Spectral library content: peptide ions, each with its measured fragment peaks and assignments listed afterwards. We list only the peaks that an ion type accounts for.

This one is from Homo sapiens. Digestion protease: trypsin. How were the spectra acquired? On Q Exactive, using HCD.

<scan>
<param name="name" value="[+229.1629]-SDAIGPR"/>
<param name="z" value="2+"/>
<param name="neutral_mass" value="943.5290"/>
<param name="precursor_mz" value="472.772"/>
<x>155.081 158.092 175.119 230.170 255.145 272.172 289.207 312.167 317.203 329.193 425.250 432.229 442.277 463.765 475.271 496.286 503.266 513.314 588.354 616.351 628.343 673.372</x>
<RelativeIntensity>108 174 315 324 296 71 37 538 83 95 32 856 43 23 130 22 999 599 203 356 98 401</RelativeIntensity>
<label>"int(GP)" "y1-NH3" "y1" "cleaved tag" "y2-NH3" "y2" "a1" "y3-NH3" "b1" "y3" "y4-NH3" "b2" "y4" "precursor-H2O++" "a3" "y5-NH3" "b3" "y5" "a4" "b4" "y6" "b5"</label>
</scan>
Estimated confidence: confident

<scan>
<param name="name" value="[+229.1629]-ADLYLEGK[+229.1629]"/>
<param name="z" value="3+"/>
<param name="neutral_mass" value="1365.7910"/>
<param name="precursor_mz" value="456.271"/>
<x>136.076 215.139 217.152 230.170 243.134 273.213 301.208 376.276 416.234 433.297 501.323 529.319 544.330 562.340 664.387 675.424 692.382 805.466</x>
<RelativeIntensity>396 34 31 287 13 39 54 257 999 571 133 660 112 385 173 78 429 46</RelativeIntensity>
<label>"Imm-Y" "int(LE-CO)" "y2++" "cleaved tag" "int(LE)" "a1" "b1" "y1" "b2" "y2" "a3" "b3" "y3-H2O" "y3" "a4" "y4" "b4" "b5"</label>
</scan>
Estimated confidence: confident

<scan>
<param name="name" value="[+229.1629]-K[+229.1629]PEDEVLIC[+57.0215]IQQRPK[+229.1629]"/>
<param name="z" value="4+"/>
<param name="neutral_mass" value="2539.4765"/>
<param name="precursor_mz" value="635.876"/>
<x>230.170 294.218 376.276 407.266 464.779 471.174 473.329 529.301 570.242 578.835 587.429 612.404 691.921 692.919 742.455 806.974 885.547 977.535 1158.659 1271.742 1384.834</x>
<RelativeIntensity>999 165 303 67 386 53 359 362 51 317 113 82 134 171 47 113 48 129 113 90 60</RelativeIntensity>
<label>"cleaved tag" "b1++" "y1" "b3++" "b4++" "int(PEDE)" "y2" "b5++" "int(PEDEV)" "b6++" "b1" "y3-NH3" "b8++" "y9++" "y10++" "y11++" "y5" "y14++" "y7" "y8" "y9"</label>
</scan>
Estimated confidence: confident